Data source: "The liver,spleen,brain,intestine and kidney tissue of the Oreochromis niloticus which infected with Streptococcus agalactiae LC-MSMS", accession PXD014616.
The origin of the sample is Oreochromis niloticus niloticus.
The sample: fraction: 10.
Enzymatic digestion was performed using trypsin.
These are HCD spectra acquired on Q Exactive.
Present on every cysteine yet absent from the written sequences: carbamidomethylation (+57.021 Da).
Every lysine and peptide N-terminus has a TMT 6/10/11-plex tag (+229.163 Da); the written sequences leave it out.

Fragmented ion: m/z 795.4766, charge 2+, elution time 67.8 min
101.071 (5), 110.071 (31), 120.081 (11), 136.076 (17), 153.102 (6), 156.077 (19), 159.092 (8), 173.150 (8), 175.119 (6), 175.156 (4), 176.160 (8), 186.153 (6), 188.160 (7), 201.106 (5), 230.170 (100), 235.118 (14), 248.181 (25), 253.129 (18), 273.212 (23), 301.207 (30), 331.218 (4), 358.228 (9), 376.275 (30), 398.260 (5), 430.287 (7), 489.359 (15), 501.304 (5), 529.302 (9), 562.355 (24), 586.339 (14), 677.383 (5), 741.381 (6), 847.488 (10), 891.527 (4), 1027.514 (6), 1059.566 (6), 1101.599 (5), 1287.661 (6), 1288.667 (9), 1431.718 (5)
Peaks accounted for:
230.170 → tag ion
376.275 → y1
489.359 → y2
586.339 → b3
358.228 → b1
101.071 → Imm-Q
1101.599 → b8
891.527 → y6
Potential peptides:
1. QLDLTSVDLK [fairly high]
Formula: C65[13C]8H126N14[15N]2O22
Calculated mass: 1588.9442 Da
Precursor error: -3.5 ppm
Explained intensity: 34%
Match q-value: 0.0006
Protein match: Mesencephalic astrocyte-derived neurotrophic factor (MANF, I3KQG6)
Protein positions: 122-131
Protein's organism: Oreochromis niloticus
Order not shown by the fragments: L2-D3, T5-D8